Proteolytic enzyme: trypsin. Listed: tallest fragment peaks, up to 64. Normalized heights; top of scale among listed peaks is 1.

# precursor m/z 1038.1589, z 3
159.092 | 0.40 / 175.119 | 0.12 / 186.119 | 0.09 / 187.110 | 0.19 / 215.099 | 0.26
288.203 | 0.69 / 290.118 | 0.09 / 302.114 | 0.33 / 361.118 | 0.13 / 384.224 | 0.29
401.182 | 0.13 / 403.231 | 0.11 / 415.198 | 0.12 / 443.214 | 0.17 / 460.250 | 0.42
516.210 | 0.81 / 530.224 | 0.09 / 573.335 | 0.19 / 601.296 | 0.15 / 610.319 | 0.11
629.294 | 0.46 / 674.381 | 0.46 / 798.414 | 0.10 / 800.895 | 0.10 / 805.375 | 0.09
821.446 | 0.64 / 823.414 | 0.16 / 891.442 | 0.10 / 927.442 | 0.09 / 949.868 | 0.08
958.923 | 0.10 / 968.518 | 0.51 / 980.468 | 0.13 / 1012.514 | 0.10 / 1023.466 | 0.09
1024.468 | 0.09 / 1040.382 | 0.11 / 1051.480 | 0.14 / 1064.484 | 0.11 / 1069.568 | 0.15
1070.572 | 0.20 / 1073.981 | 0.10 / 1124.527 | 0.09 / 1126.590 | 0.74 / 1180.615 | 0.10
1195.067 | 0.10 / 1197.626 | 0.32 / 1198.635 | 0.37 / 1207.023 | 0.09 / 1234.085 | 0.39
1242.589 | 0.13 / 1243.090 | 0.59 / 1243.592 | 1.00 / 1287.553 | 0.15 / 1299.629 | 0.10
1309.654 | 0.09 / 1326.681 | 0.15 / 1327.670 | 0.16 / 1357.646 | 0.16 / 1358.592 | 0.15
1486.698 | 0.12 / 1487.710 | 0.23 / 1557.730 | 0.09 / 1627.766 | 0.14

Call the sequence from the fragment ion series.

The 3+ precursor at m/z 1038.1589 corresponds to a neutral mass of 3111.455 Da.

The y ladder begins at 19.018 (water plus a proton) and is read from the C-terminus:
y1 175.119: +156.101 = R
y2 288.203: +113.084 = L/I
y3 403.231: +115.028 = D
y4 460.250: +57.019 = G
y5 573.335: +113.085 = L/I
y6 674.381: +101.046 = T
y7 821.446: +147.065 = F
y8 968.518: +147.072 = F
y9 1069.568: +101.050 = T
y10 1126.590: +57.022 = G
y11 1197.626: +71.036 = A
y12 1326.681: +129.055 = E
y13 1486.698: +160.017 = C(+57.02)
y14 1557.730: +71.032 = A
Gap from the last y ion to MH+: 1554.73 = residues not identified by this step

Series: b; read from: N-terminus; start: a proton (1.007):
b2 215.099: +214.092 = maybe D + V; order not shown
b3 401.182: +186.083 = W
b4 516.210: +115.028 = D
b5 629.294: +113.084 = L/I
b 1012.514: +383.220 = residues not identified by this step

Between the cleavages of b 1012.514 and y 1557.730, by the precursor mass: 543.23 = residues not identified by this step

These singly charged ions give only part of the sequence: {214.092}WDL{383.220}{543.23}AC(cam)EAGTFFTLGDLR. Mass does not tell L from I, so L stands for either.

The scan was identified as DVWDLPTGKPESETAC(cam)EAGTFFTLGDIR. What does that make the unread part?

214.092: DV, 214.095 by calculation
383.220: PTGK, 383.217 by calculation
543.23: PESET, 543.218 by calculation
Its calculated mass is 3111.450 Da, and the precursor gives 3111.455.

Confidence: 0.99
Fragment ions: 159.092 (imm(W)) | 175.119 (y1) | 187.110 (a2) | 215.099 (b2) | 288.203 (y2) | 302.114 (WD internal) | 361.118 (AC(cam)E internal) | 384.224 (PTGK internal) | 401.182 (b3) | 403.231 (y3) | 415.198 (WDL internal) | 460.250 (y4) | 516.210 (b4) | 573.335 (y5) | 601.296 (a5) | 610.319 (PTGKPE internal) | 629.294 (b5) | 674.381 (y6) | 805.375 (b15-NH3 2+) | 821.446 (y7) | 968.518 (y8) | 1012.514 (b9) | 1069.568 (y9) | 1126.590 (y10) | 1197.626 (y11) | 1198.635 (y11 iso1) | 1234.085 (y23-NH3 2+) | 1242.589 (y23 2+) | 1309.654 (y12-NH3) | 1326.681 (y12) | 1486.698 (y13) | 1557.730 (y14)